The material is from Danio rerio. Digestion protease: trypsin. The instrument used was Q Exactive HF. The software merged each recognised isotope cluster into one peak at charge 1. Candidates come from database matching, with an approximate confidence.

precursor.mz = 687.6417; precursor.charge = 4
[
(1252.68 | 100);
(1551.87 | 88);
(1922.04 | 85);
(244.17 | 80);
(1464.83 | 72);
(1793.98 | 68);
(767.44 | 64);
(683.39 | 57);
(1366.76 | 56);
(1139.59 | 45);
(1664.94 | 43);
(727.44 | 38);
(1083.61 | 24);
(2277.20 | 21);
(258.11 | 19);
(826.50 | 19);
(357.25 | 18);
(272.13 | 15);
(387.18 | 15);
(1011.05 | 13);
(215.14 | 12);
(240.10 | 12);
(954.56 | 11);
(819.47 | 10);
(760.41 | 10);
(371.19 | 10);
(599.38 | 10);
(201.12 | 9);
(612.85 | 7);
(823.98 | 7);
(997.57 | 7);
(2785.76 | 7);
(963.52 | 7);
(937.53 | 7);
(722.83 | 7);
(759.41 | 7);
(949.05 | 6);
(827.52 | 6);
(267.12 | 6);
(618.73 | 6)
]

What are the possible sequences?
RDERPLFPQILVSIEQVQELLPK
Confidence in the match: confident, 99%

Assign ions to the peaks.
201.12 internal SI
240.10 internal EQ-H2O
244.17 y2
258.11 internal EQ
272.13 b2
357.25 y3
371.19 internal IEQ
599.38 y5
683.39 b11(2+)
727.44 y6
767.44 b13-H2O(2+)
823.98 b14-H2O(2+)
826.50 y7
937.53 y8-NH3
954.56 y8
1011.05 b17(2+)
1083.61 y9
1139.59 b9
1252.68 b10
1464.83 b12
1551.87 b13
1664.94 b14
1793.98 b15
1922.04 b16

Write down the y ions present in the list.
y2, y3, y5, y6, y7, y8 and y9.

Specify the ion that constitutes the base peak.
The peak at m/z 1252.68 is assigned to b10, which represents the first 10 residues (RDERPLFPQI), charge 1+.

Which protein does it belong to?
non-specific serine/threonine protein kinase (araf, Q75Y03), residues 556 to 578.

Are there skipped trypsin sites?
The missed-cleavage count is 1, with no cut after R1.